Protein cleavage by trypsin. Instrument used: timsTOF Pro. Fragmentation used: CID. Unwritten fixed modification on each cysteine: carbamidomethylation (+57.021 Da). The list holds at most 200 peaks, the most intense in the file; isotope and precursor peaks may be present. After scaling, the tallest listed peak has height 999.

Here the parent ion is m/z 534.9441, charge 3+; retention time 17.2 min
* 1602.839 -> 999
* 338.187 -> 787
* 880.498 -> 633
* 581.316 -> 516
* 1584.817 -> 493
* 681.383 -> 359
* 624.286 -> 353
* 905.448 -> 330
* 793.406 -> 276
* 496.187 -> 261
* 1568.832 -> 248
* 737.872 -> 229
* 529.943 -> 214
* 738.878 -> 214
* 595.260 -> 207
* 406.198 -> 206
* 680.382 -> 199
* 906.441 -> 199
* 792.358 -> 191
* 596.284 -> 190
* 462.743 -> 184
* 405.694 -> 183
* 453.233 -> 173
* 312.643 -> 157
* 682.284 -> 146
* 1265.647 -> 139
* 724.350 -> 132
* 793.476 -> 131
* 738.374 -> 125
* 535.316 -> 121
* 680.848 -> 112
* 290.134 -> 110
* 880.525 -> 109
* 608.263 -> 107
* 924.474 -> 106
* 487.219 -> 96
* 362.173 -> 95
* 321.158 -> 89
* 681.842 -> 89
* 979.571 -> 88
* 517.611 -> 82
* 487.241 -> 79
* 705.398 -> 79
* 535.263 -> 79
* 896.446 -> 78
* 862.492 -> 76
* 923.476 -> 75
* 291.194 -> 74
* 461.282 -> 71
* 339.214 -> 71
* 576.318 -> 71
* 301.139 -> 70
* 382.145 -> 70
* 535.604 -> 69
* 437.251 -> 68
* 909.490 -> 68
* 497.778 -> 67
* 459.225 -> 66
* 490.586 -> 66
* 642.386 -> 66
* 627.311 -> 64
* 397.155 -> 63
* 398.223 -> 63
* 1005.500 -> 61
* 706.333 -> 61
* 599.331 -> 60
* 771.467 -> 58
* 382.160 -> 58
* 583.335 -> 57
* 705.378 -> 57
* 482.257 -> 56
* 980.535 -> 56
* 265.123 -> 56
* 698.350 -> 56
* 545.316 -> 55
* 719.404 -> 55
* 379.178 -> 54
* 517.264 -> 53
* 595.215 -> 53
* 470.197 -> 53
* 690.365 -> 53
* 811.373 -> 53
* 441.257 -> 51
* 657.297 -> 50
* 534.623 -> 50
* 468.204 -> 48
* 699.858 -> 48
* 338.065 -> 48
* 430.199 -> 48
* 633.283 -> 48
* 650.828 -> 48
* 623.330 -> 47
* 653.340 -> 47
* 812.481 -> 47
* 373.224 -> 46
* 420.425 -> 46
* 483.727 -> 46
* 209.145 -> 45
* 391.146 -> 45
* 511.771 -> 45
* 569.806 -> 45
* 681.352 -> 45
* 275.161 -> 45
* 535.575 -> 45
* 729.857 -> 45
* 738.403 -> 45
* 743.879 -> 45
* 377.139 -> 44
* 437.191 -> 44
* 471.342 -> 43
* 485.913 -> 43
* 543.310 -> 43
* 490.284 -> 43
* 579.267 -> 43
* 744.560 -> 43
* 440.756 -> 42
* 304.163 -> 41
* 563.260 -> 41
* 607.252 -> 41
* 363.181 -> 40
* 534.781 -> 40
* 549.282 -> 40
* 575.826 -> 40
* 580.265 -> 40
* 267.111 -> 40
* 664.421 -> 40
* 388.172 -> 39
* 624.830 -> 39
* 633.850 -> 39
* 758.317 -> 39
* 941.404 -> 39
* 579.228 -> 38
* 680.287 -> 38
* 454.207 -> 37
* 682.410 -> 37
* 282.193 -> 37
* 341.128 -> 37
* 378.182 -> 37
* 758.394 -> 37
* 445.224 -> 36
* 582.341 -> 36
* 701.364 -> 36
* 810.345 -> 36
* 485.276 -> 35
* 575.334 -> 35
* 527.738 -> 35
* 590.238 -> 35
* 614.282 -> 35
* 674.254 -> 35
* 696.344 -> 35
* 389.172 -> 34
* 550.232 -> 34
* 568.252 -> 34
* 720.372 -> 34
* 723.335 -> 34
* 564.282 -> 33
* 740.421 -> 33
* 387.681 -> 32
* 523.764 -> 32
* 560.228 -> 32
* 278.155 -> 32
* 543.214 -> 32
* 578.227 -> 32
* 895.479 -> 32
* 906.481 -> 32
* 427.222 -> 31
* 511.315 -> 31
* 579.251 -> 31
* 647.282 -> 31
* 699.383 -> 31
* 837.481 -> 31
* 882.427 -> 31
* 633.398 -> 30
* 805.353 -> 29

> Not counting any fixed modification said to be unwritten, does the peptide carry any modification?
No reportable modification.

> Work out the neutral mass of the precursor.
The calculation (m/z − 1.00728) × 3 returns 1601.810 Da.

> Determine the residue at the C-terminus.
Arginine, written R.

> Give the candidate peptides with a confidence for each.
KNDEHVSLVKDYR
Match confidence: 99%

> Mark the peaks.
b5++ 312.643
y2-NH3 321.158
y2 338.187
b6++ 362.173
b7++ 405.694
y7++ 440.756
b8-H2O++ 453.233
a4 459.225
b4-NH3 470.197
b4 487.219
y8++ 490.284
int(NDEH) 496.187
b9++ 511.771
y4-NH3 564.282
b10++ 575.826
y4 581.316
a5 596.284
b5-NH3 607.252
y10++ 623.330
b5 624.286
b11-NH3++ 624.830
y5 680.382
y11++ 680.848
y11++ iso1 681.352
b12-NH3++ 706.333
b6 723.335
y12++ 737.872
y12++ iso1 738.374
y12++ iso2 738.878
b7-H2O 792.358
y6 793.476
y7-H2O 862.492
y7 880.498
b8-H2O 905.448
b8 923.476
y8 979.571
b9-NH3 1005.500
b11 1265.647
parent 1602.839

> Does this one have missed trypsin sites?
2, after K1 and K10.

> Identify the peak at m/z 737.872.
m/z 737.872 corresponds to y12++, i.e. the last 12 residues (NDEHVSLVKDYR), charge 2+.